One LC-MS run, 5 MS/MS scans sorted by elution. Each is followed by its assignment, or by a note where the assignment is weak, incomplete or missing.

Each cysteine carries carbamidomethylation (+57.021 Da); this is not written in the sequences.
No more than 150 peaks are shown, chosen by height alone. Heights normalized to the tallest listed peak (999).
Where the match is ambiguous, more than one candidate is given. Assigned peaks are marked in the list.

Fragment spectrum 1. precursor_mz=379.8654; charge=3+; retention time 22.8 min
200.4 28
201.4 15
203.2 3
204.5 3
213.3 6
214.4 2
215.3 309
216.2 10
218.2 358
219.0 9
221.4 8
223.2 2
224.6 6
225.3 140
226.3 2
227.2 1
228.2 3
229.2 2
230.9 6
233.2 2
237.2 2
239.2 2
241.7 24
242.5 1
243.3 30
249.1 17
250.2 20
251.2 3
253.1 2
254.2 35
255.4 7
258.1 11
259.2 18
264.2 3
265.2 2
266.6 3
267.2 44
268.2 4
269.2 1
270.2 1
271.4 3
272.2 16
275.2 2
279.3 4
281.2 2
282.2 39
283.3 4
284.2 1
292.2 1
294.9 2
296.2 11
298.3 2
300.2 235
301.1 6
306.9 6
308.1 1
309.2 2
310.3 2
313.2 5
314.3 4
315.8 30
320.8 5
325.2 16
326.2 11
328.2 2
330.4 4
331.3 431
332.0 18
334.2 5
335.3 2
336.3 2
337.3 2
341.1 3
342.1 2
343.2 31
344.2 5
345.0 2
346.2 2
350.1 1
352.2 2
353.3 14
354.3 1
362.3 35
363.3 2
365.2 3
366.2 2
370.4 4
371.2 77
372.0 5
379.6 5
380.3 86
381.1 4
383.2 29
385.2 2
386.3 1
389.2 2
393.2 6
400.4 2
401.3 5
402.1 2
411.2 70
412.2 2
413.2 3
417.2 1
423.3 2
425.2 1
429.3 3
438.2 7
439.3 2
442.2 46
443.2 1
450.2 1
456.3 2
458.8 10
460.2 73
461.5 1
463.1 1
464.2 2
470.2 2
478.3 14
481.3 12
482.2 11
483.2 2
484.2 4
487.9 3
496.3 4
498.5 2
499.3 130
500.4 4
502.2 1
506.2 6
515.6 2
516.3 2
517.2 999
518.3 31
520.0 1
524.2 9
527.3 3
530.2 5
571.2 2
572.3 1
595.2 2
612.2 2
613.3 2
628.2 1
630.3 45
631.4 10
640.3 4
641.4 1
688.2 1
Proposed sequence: unassigned

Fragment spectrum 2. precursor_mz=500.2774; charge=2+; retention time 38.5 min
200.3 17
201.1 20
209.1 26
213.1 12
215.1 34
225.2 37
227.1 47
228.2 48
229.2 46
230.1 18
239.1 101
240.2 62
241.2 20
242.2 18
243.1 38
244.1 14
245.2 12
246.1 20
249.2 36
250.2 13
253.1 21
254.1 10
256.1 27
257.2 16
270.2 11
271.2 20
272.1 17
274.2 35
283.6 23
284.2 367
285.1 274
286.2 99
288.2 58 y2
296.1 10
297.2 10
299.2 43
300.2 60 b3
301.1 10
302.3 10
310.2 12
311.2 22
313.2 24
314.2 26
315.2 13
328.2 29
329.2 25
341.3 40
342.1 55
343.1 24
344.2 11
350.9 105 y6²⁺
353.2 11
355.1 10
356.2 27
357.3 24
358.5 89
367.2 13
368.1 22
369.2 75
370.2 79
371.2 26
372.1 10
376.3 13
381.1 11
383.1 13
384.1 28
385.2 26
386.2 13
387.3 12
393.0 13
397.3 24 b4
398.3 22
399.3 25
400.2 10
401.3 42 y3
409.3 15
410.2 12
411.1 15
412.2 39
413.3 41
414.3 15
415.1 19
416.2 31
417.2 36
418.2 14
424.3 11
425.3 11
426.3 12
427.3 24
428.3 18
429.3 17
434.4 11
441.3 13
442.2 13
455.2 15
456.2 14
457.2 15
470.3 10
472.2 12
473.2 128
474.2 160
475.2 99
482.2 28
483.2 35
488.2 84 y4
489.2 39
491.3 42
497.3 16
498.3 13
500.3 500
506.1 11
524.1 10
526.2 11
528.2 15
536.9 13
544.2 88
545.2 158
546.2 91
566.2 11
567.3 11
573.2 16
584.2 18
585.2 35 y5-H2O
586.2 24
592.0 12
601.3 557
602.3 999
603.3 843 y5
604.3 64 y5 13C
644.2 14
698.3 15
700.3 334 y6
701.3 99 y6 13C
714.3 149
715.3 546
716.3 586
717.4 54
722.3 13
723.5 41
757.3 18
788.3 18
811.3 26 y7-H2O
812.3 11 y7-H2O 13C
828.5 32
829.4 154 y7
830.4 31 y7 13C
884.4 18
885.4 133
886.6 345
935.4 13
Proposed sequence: GIEPDSLLR, probability 75%

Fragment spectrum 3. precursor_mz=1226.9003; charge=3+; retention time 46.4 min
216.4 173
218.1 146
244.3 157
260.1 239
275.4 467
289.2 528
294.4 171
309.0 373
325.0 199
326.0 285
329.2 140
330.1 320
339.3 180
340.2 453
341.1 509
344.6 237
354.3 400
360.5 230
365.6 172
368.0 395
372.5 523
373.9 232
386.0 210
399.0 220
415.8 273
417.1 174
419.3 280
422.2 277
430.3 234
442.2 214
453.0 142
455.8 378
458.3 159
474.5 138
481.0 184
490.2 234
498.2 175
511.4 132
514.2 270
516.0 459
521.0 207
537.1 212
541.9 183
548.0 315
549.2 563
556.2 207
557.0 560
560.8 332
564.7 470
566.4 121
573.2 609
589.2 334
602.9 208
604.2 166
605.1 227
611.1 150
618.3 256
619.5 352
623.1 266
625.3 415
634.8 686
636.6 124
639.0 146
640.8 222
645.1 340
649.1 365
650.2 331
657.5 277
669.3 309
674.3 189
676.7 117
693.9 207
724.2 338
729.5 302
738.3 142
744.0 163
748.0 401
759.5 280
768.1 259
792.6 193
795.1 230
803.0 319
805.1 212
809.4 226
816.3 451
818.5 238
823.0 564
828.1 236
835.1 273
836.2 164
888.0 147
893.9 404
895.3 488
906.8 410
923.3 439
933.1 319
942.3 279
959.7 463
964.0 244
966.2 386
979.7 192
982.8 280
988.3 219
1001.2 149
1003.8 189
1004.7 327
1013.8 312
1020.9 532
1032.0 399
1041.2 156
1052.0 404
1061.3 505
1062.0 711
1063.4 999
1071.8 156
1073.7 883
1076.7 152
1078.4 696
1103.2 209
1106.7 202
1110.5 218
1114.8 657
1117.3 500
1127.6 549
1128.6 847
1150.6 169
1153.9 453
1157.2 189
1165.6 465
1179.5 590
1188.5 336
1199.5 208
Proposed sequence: no reliable match

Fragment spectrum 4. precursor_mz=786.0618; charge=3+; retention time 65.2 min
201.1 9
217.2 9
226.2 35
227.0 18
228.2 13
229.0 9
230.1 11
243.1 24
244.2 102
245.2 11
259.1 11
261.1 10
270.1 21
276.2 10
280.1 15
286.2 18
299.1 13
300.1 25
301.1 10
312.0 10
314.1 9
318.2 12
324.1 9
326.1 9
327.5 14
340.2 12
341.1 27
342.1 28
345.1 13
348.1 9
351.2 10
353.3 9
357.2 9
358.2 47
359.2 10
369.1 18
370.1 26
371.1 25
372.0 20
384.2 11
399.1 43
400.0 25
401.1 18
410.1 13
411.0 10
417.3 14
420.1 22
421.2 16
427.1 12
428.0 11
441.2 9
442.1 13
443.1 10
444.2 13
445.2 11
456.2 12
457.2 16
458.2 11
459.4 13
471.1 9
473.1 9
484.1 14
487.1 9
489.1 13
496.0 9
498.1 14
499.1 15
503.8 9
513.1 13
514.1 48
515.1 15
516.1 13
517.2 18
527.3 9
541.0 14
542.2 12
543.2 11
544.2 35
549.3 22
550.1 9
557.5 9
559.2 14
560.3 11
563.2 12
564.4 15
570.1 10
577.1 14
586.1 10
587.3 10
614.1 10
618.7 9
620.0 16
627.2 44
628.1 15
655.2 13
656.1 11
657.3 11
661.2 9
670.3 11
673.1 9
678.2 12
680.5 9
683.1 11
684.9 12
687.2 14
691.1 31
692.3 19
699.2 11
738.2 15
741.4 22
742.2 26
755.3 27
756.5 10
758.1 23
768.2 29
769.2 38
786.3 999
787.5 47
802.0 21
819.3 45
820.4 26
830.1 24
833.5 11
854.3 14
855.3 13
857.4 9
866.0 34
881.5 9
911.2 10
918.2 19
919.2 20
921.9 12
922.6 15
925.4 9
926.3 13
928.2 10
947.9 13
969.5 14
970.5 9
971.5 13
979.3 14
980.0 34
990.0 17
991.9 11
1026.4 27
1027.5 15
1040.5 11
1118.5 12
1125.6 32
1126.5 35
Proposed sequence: unassigned

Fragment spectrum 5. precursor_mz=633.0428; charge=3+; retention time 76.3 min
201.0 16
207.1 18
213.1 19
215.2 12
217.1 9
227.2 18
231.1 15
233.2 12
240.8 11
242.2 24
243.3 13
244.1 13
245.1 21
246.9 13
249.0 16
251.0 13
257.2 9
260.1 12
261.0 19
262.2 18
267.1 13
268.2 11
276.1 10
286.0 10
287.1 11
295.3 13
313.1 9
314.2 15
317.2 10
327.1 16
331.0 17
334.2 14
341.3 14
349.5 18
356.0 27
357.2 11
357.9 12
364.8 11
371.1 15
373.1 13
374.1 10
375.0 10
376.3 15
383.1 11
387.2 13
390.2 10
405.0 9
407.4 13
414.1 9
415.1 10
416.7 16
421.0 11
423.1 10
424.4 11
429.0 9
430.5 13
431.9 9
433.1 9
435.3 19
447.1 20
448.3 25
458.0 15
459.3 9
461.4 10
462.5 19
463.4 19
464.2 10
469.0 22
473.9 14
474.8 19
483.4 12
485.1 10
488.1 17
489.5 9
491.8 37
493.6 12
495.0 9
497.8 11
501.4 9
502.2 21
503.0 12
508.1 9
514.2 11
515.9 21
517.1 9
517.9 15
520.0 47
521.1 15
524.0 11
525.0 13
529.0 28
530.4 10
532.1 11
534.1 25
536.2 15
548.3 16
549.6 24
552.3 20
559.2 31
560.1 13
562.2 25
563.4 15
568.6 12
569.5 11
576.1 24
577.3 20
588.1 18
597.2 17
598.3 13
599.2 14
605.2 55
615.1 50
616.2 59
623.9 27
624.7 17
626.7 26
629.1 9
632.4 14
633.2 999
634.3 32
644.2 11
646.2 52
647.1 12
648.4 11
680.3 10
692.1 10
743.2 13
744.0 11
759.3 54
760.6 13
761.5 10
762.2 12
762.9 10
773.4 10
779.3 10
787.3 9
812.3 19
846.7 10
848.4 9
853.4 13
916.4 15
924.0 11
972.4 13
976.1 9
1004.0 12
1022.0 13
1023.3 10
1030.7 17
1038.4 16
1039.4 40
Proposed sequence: unknown

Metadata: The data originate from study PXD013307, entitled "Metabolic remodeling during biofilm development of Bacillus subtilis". The analysed material came from Bacillus subtilis subsp. subtilis NCIB 3610 = ATCC 6051 = DSM 10. Recorded for this sample: strain: NCIB 3610; material: pellicle biofilm cells; time: 32 h. The digesting enzyme was trypsin. Peptide fragmentation: HCD. Expect fragment mass errors of up to 0.5 m/z.